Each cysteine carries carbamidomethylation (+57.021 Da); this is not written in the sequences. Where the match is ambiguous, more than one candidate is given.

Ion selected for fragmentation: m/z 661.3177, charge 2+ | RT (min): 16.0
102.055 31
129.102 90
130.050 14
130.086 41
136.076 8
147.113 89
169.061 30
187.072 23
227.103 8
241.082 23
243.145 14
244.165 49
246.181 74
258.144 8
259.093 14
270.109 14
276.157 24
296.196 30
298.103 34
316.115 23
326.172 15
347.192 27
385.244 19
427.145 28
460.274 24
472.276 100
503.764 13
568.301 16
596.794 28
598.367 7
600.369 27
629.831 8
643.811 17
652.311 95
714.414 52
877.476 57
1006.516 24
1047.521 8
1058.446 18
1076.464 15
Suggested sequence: EGEEYNKPEVK (near certain)
Mods: none | Error: +0.8 ppm | Explained intensity: 77% | Bond coverage: 9 of 10 | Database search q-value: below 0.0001 | Protein match: Uncharacterized protein (100118159, A0A7M7G394) | Location: 388-398 | Protein's organism: Nasonia vitripennis
Peaks accounted for:
y1	147.113
y2	246.181
y4	472.276
y5	600.369
y6	714.414
y7	877.476
y8	1006.516
y8²⁺	503.764
y10²⁺	596.794
b2	187.072
b3	316.115
y1-H2O	129.102
y1-NH3	130.086
b2-H2O	169.061
b3-H2O	298.103
b4-H2O	427.145
b9-H2O	1058.446
a1	102.055
precursor-H2O²⁺	652.311
int. PE	227.103
int. EE-H2O	241.082
int. NK	243.145
int. EE	259.093
int. PEV	326.172
immonium Y	136.076

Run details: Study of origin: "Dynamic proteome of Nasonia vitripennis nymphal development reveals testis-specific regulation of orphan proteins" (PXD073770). Sample species: Nasonia vitripennis. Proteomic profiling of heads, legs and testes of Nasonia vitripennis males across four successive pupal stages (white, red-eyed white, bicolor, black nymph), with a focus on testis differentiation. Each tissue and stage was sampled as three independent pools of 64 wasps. Digested with trypsin. These spectra were measured on Q Exactive HF.